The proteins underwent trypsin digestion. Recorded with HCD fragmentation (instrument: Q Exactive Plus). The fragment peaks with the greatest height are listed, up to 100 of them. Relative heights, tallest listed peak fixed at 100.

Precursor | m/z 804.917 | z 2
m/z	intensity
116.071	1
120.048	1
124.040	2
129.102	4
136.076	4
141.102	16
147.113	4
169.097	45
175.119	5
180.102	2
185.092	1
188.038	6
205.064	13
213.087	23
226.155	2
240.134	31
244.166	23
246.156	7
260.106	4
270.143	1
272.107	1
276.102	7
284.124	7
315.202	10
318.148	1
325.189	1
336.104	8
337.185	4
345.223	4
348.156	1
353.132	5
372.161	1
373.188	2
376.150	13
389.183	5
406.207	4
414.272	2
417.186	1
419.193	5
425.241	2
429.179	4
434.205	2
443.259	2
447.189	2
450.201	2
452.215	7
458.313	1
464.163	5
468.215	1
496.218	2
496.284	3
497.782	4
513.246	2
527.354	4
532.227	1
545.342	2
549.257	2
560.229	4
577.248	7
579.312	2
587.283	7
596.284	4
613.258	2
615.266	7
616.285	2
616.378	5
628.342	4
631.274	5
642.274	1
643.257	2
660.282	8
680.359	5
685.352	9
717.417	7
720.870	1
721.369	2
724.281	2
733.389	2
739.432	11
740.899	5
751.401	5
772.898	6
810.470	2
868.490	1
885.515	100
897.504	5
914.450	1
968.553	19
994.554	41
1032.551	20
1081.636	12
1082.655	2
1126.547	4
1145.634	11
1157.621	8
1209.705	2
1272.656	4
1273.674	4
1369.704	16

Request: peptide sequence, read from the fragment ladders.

The precursor, m/z 804.917 with charge state 2+, has neutral mass 1607.819 Da.

Take water plus a proton (19.018) as the start and read the y series from the C-terminus:
y1 147.113: +128.095 = K
y2 244.166: +97.053 = P
y3 315.202: +71.036 = A
y4 414.272: +99.070 = V
y5 527.354: +113.082 = L/I
y7 739.432: +212.078 = a gap that may be D + P (this step gives no order)
y8 810.470: +71.038 = A
y9 897.504: +87.034 = S
y10 994.554: +97.050 = P
y11 1157.621: +163.067 = Y
y12 1272.656: +115.035 = D
y13 1369.704: +97.048 = P
From the last y ion to the whole peptide (MH+): 239.12 = a gap (residues unknown)

Reading from the N-terminal end, the b series starts at a proton (1.007):
b2 169.097: +168.090 = a gap that may be A + P (this step gives no order)
b3 240.134: +71.037 = A
b4 337.185: +97.051 = P
b5 452.215: +115.030 = D

The steps fix [gap 168.090]APDYPSA[gap 212.078]LVAPK, where a mass stands for residues that they leave open. Read L as L or I.

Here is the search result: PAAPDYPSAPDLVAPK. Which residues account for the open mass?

Gap 168.090 -> PA (168.090)
Gap 212.078 -> PD (212.080)
The peptide's calculated mass is 1607.820 Da.

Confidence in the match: firm
What each peak is:
* 129.102 = y1-H2O
* 136.076 = Imm-Y
* 141.102 = a2
* 147.113 = y1
* 169.097 = b2
* 226.155 = y2-H2O
* 240.134 = b3
* 244.166 = y2
* 284.124 = int(APD)
* 315.202 = y3
* 337.185 = b4
* 348.156 = int(YPS)
* 376.150 = int(PDY)
* 414.272 = y4
* 419.193 = int(YPSA)
* 425.241 = int(PDLV)
* 434.205 = b5-H2O
* 447.189 = int(APDY)
* 452.215 = b5
* 497.782 = y10^2+
* 527.354 = y5
* 579.312 = y11^2+
* 631.274 = int(PDYPSA)
* 685.352 = y13^2+
* 720.870 = y14^2+
* 721.369 = y14^2+ M+1
* 739.432 = y7
* 810.470 = y8
* 897.504 = y9
* 994.554 = y10
* 1157.621 = y11
* 1272.656 = y12
* 1369.704 = y13
Probable second peptide in the scan: GM(ox)MQLM(ox)PATASLVAR, charge 2, m/z 804.90; its peaks: y1 175.119, b2 205.064, y2 246.156, b3 336.104, y3 345.223, b4 464.163, y5 545.342, b5 577.248, y6 616.378, b6 724.281, y9 885.515, y10 1032.551, y11 1145.634